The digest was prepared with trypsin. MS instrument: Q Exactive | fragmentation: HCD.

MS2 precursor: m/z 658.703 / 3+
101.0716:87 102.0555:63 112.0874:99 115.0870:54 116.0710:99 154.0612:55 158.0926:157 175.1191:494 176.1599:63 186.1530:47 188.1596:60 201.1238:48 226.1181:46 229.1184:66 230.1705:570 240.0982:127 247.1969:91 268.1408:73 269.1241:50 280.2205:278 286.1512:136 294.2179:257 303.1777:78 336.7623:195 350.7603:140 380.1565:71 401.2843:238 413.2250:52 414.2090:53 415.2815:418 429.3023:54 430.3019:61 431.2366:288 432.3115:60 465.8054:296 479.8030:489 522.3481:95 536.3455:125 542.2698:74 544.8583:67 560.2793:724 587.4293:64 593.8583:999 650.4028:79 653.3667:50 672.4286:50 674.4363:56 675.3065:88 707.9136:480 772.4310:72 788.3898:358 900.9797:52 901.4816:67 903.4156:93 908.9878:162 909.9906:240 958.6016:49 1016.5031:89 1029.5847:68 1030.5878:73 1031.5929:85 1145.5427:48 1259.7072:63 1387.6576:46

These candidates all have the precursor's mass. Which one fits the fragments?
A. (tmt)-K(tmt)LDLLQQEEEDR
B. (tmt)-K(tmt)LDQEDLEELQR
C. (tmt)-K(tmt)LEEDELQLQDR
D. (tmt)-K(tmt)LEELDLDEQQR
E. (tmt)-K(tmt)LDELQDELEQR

D, which is (tmt)-K(tmt)LEELDLDEQQR.

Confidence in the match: 0.99
Fragment assignments:
101.0716  immonium Q
102.0555  immonium E
112.0874  immonium R-NH3
158.0926  y1-NH3
175.1191  y1
201.1238  internal-LD-CO
229.1184  internal-LD
230.1705  tag ion
286.1512  y2-NH3
294.2179  b1^2
303.1777  y2
350.7603  b2^2
413.2250  y3-H2O
414.2090  y3-NH3
415.2815  b3^2
431.2366  y3
479.8030  b4^2
536.3455  b5^2
542.2698  y4-H2O
560.2793  y4
587.4293  b1
593.8583  b6^2
650.4028  b7^2
675.3065  y5
707.9136  b8^2
772.4310  b9^2
788.3898  y6
903.4156  y7
958.6016  b4
1016.5031  y8
1145.5427  y9